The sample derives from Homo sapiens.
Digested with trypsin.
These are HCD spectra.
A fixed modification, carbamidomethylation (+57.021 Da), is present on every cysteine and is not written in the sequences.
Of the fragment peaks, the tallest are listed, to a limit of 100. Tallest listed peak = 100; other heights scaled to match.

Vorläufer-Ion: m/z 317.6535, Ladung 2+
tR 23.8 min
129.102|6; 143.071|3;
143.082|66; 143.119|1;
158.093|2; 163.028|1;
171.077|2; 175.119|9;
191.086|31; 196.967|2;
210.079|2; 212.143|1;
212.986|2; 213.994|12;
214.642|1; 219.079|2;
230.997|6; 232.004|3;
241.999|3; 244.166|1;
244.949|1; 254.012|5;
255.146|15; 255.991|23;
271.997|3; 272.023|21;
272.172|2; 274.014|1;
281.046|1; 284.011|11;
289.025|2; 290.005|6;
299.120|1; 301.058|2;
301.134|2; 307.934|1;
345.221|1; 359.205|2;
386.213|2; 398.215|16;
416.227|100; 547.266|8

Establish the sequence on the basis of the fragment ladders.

Since the precursor at m/z 317.6535 has charge 2+, its neutral mass is 633.292 Da.

y ions, from the C-terminus, starting at water plus a proton (19.018):
y1 175.119: +156.101 = R
y2 272.172: +97.053 = P
y3 359.205: +87.033 = S
y4 416.227: +57.022 = G
y5 547.266: +131.039 = M
Last y ion to whole peptide (MH+): 87.03 = S

Matched peptide: SMGSPR. Calculated mass: 633.290 Da.

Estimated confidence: secure, 99%
Assignments: 175.119: y1, 272.172: y2, 359.205: y3, 416.227: y4, 547.266: y5, 219.079: b2, 158.093: y1-NH3, 255.146: y2-NH3, 398.215: y4-H2O, 191.086: a2